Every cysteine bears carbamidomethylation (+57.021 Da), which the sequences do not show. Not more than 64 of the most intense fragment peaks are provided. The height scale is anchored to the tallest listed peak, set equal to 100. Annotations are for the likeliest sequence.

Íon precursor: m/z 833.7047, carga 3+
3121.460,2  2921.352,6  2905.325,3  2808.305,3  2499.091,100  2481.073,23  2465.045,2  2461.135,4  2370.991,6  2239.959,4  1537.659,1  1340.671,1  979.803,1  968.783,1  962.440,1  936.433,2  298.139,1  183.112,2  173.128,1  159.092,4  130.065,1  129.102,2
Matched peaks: y8 at 962.44; y18 at 2239.96; y19 +M at 2370.99; b12 at 1537.66; p at 2499.09
Shortlist:
1. KMQQNIQELEEQLEEEESAR with a calcium ion in place of two protons (+37.947 Da) (unlocalised) - 40%
Precursor neutral mass: 2498.092 Da

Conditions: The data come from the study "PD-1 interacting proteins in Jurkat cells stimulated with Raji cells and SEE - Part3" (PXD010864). Sample organism: Homo sapiens. The sample: strain: Jurkat T cells with Raji B cells; material: cell lysate; extract: Strep-Tactin affinity purification of PD-1 complexes. Digest: trypsin. The peptides were measured on Orbitrap Fusion Lumos. Where isotope peaks gave a fragment's charge, it was converted to its singly charged m/z.